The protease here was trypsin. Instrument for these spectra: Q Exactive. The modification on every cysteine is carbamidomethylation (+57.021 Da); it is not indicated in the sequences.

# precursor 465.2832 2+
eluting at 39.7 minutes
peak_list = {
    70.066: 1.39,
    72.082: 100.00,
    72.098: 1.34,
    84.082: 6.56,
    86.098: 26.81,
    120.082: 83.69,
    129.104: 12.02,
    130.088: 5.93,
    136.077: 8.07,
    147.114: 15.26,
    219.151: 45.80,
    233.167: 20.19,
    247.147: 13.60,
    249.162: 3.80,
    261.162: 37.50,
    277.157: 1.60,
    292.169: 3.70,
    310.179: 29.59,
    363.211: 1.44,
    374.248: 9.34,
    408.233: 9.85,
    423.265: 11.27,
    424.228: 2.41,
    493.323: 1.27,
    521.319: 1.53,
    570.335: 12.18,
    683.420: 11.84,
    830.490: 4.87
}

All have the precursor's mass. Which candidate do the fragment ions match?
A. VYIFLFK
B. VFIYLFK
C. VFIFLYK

Answer: C

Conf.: 90%
Assignments:
72.082  immonium V
84.082  immonium K-NH3
86.098  immonium L/I
120.082  immonium F
129.104  y1-H2O
130.088  y1-NH3
136.077  immonium Y
147.114  y1
219.151  a2
233.167  internal FI-CO
247.147  b2
261.162  internal FI
277.157  y4-NH3++
292.169  y2-H2O
310.179  y2
374.248  internal IFL
408.233  internal FIF
423.265  y3
424.228  internal FLY
521.319  internal FIFL
570.335  y4
683.420  y5
830.490  y6